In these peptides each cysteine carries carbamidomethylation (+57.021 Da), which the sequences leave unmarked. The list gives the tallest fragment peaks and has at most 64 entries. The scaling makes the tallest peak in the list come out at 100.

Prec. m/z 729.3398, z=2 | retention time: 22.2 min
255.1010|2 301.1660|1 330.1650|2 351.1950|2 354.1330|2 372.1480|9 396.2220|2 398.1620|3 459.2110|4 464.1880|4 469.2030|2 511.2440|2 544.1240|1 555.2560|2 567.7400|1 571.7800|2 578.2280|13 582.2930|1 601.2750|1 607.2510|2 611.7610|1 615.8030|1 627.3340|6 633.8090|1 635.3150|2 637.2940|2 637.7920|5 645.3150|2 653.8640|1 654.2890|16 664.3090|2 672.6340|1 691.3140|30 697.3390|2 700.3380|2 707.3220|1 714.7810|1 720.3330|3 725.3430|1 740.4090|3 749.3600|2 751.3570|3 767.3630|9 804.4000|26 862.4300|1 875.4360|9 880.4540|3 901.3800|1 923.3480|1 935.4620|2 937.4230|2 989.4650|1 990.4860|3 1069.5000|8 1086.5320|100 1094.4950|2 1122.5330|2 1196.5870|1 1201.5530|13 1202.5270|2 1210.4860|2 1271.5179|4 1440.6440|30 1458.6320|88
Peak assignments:
m/z 354.13: b5-H2O
m/z 372.15: b5
m/z 396.22: internal PNAI
m/z 398.16: internal ADPN
m/z 464.19: y3
m/z 469.20: b6
m/z 578.23: y4
m/z 601.28: y10^2
m/z 654.29: b8
m/z 691.31: y5
m/z 720.33: p-H2O^2
m/z 749.36: b9-H2O
m/z 767.36: b9
m/z 804.40: y6
m/z 862.43: b10-H2O
m/z 875.44: y7
m/z 880.45: b10
m/z 989.47: y8
m/z 1069.50: y9-NH3
m/z 1086.53: y9
m/z 1201.55: y10
Best match: GGAADPNAILNECR
Reliability: 0.99
Close rivals: none close
Elemental formula: C58H96N20O22S | Monoisotopic mass: 1456.6729 Da | Share of listed intensity explained: 56% | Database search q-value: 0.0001 | Termini: one end was not made by the enzyme

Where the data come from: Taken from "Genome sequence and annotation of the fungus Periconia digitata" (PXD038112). The sample was taken from Periconia digitata. Recorded for this sample: strain: Y3 (CNCM I-4278); material: mycelium. Peptides were generated by digestion with trypsin. Spectra from timsTOF Pro.